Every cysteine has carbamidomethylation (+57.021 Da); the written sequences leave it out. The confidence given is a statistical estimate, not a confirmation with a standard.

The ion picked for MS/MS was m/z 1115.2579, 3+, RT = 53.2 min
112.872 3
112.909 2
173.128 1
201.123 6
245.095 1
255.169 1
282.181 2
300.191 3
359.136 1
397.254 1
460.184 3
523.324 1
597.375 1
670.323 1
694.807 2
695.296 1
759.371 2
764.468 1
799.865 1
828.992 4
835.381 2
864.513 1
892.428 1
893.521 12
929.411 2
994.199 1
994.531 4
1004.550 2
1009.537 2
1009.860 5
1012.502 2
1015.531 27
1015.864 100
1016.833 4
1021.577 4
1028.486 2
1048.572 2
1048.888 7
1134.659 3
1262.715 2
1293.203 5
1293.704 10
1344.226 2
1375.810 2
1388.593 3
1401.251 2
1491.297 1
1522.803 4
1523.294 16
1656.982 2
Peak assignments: y5+ (597.375); y8+ (893.521); y9+ (1021.577); y10+ (1134.659); y11+ (1262.715); y12+ (1375.810); y15+ (1656.982); y15++ (828.992); y16++ (864.513); y23++ (1293.203); y27++ (1522.803); y27+++ (1015.531); b2+ (201.123); b3+ (300.191); b7+ (759.371); y9-NH3+ (1004.550); b3-H2O+ (282.181); a2+ (173.128); PM(+15.99)N internal (359.136); PM(+15.99)NT internal (460.184); PLALQ internal (523.324); PM(+15.99)NTPI internal (670.323); y23++ M+1 (1293.704)
Proposed peptide: SLVPM(+15.99)NTPICVVCEAPLALQLQPQASLHLK, good, 90%
Modified residues: oxidation on M5
Calculated monoisotopic mass: 3342.7502 Da
Mass error: +0.5 ppm
Explained intensity: 37%
Bond coverage: 11 of 29
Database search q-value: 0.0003

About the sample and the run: Experimental condition: run type: standard; material: synthetic tryptic peptide pool. Precursors were fragmented using HCD; instrument: Orbitrap Fusion ETD. Source: synthetic peptides.